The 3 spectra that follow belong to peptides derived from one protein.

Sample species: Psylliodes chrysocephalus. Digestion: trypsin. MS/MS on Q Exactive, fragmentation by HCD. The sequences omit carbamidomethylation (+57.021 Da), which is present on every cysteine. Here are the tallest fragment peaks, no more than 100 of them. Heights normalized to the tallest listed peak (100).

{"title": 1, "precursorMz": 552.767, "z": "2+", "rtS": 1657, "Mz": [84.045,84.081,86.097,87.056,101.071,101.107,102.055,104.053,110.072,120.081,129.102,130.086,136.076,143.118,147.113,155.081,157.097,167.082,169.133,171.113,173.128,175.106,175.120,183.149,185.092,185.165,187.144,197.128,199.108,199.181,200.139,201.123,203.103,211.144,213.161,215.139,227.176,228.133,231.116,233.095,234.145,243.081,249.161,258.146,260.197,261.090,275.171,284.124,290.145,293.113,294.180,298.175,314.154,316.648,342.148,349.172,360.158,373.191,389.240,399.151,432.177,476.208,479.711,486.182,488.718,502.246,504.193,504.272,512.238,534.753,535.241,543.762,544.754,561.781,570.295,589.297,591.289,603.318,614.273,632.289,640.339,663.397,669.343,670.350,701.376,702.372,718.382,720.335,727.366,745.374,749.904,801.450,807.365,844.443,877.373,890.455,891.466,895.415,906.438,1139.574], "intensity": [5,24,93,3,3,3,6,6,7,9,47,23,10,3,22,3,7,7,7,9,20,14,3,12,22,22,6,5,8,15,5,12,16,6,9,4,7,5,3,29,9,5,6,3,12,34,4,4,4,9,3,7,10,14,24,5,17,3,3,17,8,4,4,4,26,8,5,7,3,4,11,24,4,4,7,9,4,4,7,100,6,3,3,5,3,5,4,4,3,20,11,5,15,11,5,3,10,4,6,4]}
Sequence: EMVLPGEDSK
Confidence: 0.99
Fragment matches: 632.289 [y6], 86.097 [L/I immonium], 129.102 [y1-H2O], 261.090 [b2], 233.095 [a2], 342.148 [b3-H2O], 543.762 [p-H2O++], 84.081 [K-NH3 immonium], 130.086 [y1-NH3], 147.113 [y1], 185.165 [int. VL-CO], 745.374 [y7], 399.151 [int. PGED], 360.158 [b3], 316.648 [y6++], 183.149 [int. LP-CO], 535.241 [y5], 844.443 [y8], 234.145 [y2], 213.161 [int. VL], 614.273 [y6-H2O], 570.295 [b5], 104.053 [M immonium], 102.055 [a1], 211.144 [int. LP], 243.081 [b2-H2O], 349.172 [y3], 84.045 [E-H2O immonium], 486.182 [int. PGEDS], 284.124 [int. PGE], 727.366 [y7-H2O], 155.081 [int. PG], 231.116 [int. MV], 373.191 [y7++], 101.107 [K immonium]

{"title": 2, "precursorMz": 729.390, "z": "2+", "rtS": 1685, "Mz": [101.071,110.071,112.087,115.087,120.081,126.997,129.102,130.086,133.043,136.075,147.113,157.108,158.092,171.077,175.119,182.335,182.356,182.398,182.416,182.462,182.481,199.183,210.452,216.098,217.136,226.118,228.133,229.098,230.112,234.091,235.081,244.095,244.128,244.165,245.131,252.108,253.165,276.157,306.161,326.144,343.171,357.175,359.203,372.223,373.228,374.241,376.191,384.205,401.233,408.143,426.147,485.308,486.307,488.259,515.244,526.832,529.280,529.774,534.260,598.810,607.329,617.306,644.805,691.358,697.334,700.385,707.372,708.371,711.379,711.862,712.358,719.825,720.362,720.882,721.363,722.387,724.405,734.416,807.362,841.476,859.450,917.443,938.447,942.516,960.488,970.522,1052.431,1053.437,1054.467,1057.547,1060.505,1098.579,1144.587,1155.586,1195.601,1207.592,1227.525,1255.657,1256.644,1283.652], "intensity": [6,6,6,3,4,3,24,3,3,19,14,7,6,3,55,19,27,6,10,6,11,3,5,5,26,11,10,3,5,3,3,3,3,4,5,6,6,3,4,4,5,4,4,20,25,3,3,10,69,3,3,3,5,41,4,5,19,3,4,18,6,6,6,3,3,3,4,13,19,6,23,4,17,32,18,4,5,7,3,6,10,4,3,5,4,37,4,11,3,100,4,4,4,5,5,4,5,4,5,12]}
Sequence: MLRPMVLEQGQR
Confidence: 0.99
Fragment matches: 1057.547 [y9], 401.233 [b3], 175.119 [y1], 488.259 [y4], 970.522 [b8], 720.882 [p-NH3++], 217.136 [a2], 529.280 [y9++], 711.379 [b6-NH3], 598.810 [y10-NH3++], 1283.652 [b11], 384.205 [b3-NH3], 157.108 [y1-H2O], 841.476 [b7], 101.071 [Q immonium], 112.087 [R-NH3 immonium], 158.092 [y1-NH3], 617.306 [y5], 607.329 [y10++], 245.131 [b2], 343.171 [y3-NH3], 1155.586 [b10], 1255.657 [a11], 960.488 [y8], 1098.579 [b9], 229.098 [int. PM]

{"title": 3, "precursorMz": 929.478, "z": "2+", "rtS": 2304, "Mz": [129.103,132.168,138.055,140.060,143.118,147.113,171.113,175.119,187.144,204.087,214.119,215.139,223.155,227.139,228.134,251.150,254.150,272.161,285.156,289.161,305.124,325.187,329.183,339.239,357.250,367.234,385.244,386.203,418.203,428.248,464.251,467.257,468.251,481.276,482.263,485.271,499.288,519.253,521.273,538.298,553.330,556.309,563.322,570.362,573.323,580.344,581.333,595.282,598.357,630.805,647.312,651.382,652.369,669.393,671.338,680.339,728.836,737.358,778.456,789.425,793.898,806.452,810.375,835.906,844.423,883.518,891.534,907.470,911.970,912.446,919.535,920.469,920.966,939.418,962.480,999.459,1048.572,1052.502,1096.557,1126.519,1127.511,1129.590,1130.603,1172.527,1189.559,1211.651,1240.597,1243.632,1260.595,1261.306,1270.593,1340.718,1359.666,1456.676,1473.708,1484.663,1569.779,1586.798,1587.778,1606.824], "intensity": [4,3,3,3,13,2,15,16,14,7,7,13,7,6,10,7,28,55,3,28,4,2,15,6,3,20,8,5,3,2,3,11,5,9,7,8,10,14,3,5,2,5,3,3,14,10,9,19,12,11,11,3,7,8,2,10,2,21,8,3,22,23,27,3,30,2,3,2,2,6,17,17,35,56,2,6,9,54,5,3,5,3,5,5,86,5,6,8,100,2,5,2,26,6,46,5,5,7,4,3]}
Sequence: GITINVAHIEYQTENR
Confidence: 0.99
Fragment matches: 1260.595 [y10], 1189.559 [y9], 939.418 [y7], 272.161 [b3], 1052.502 [y8], 1473.708 [y12], 920.966 [p-NH3++], 844.423 [y14++], 289.161 [y2], 254.150 [b3-H2O], 810.375 [y6], 1359.666 [y11], 806.452 [b8], 793.898 [y13++], 737.358 [y12++], 367.234 [b4-H2O], 595.282 [y9++], 920.469 [p-H2O++], 919.535 [b9], 175.119 [y1], 171.113 [b2], 329.183 [int. TIN], 519.253 [y4], 187.144 [int. IT-CO], 143.118 [a2], 215.139 [int. IT], 598.357 [b6], 647.312 [y5], 630.805 [y10++], 228.134 [int. IN], 499.288 [b5], 680.339 [y11++], 580.344 [b6-H2O], 581.333 [b6-NH3], 481.276 [b5-H2O], 1048.572 [b10], 669.393 [b7], 385.244 [b4], 778.456 [a8], 1586.798 [y13], 652.369 [b7-NH3], 251.150 [int. HI], 214.119 [int. NV], 223.155 [int. HI-CO], 482.263 [b5-NH3], 1456.676 [y12-NH3], 1172.527 [y9-NH3], 1569.779 [b14], 1211.651 [b11], 418.203 [y3], 570.362 [a6], 285.156 [int. NVA], 789.425 [b8-NH3], 651.382 [b7-H2O], 835.906 [y14-NH3++], 357.250 [a4], 428.248 [int. TINV], 671.338 [y11-H2O++]

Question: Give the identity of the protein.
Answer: Elongation factor Tu (PSYICH_LOCUS1584, A0A9P0G7E2).

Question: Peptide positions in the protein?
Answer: GITINVAHIEYQTENR (110-125), EMVLPGEDSK (399-408), MLRPMVLEQGQR (413-424).

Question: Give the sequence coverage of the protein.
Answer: A total of 38 of 469 residues (8%).